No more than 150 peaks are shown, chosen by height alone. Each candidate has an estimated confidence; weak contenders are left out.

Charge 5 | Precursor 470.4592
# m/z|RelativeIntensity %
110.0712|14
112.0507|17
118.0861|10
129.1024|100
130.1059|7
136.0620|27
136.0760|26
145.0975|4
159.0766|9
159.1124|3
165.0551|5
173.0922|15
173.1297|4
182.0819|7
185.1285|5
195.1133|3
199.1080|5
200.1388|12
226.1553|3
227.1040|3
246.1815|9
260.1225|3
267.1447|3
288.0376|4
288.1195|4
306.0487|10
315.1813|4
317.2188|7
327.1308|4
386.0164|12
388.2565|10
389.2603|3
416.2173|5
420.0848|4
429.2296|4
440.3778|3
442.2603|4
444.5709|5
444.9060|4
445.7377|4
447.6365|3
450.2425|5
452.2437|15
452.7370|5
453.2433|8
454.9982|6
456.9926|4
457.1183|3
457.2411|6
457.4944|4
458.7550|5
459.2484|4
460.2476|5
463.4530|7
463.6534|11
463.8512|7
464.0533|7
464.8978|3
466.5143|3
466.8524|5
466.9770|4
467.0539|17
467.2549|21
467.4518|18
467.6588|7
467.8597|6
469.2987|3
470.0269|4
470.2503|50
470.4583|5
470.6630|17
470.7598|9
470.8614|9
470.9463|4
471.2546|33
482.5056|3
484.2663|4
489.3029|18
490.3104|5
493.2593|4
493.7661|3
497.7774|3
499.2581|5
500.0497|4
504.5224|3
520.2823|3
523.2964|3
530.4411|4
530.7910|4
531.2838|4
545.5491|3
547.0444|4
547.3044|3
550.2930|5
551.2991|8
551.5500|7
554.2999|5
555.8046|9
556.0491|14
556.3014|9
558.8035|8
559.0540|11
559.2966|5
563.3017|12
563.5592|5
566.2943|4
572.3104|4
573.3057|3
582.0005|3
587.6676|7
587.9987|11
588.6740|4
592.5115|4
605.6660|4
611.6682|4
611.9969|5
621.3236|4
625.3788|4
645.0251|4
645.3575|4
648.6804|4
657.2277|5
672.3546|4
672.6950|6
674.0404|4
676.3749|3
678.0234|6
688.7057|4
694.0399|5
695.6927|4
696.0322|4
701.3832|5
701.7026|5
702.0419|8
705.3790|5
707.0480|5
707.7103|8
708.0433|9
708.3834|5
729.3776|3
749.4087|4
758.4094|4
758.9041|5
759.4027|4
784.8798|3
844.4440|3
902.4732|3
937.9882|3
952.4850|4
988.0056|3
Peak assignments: y1 (118.0861), y2 (246.1815), y3 (317.2188), y3(2+) (159.1124), y4 (388.2565), y5 (489.3029), y7 (705.3790), y16(3+) (587.6676), y18(3+) (645.0251), y20(3+) (707.0480), b4 (416.2173), b10(2+) (573.3057), b13(2+) (701.3832), b19(3+) (678.0234), b20(3+) (701.7026), prec-NH3(5+) (467.0539), prec(5+) (470.4583), y4+i (389.2603), prec-NH3(5+)+i (467.2549), prec-NH3(5+)+2i (467.4518), y5+i (490.3104), y16(3+)+i (587.9987), y18(3+)+i (645.3575), b20(3+)+i (702.0419)
Leading candidate: KTGETASKRWKGAKNSETAAKV (probable)
Molecular formula: C100H170N32O33
Calculated monoisotopic mass: 2347.2608 Da
Precursor error: -0.5 ppm
Backbone bonds with an ion: 11 of 21
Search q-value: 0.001
From protein: AN1-type zinc finger protein 1 (ZFAND1, Q8TCF1)
Taxon: Homo sapiens
Precursor neutral mass: 2347.260 Da
Order not shown by the fragments: K1-T2, G3-E4, T5-A6, S7-W10, K11-A13, K14-N15, S16-E17

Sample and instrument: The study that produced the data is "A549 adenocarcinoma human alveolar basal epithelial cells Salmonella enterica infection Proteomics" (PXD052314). Species listed for the study: Escherichia coli and Homo sapiens. The sample: strain: A549; material: cells. The peptides were not produced by a protease digestion step. Instrument: Orbitrap Exploris 480 (fragmentation by HCD).